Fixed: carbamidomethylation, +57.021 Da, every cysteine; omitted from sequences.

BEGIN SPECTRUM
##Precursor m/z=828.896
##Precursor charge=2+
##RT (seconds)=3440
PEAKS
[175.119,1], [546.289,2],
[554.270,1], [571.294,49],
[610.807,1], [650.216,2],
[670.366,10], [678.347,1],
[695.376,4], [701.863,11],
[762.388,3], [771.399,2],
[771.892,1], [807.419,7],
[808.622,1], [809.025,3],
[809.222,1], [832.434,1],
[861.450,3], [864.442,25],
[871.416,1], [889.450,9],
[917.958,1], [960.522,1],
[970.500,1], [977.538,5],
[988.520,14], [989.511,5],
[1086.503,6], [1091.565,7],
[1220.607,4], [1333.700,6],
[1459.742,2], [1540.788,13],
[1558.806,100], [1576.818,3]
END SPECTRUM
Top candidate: VGS[Phospho]LENIGHVPGGGQR
P(correct): 99%
PTMs: phosphorylation on S3; Residues whose order the peaks leave open: V1-S3, P11-Q15
Ions assigned: y1 = 175.119, y11^2 = 546.289, y6-NH3 = 554.270, y6 = 571.294, y12^2 = 610.807, y7 = 670.366, b7-H3PO4 = 695.376, y14-H3PO4^2 = 701.863, y8 = 807.419, y9 = 864.442, b9-H3PO4 = 889.450, y10 = 977.538, b10-H3PO4 = 988.520, b10 = 1086.503, y11 = 1091.565, y12 = 1220.607, y13 = 1333.700, y15-H3PO4 = 1459.742

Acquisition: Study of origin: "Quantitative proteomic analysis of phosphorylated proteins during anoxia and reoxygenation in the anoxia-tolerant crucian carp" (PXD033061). Organism(s): Carassius carassius. The sample: material: brain; extract: phosphopeptides (TiO2 enrichment). Protease used: trypsin. Instrument = Q Exactive.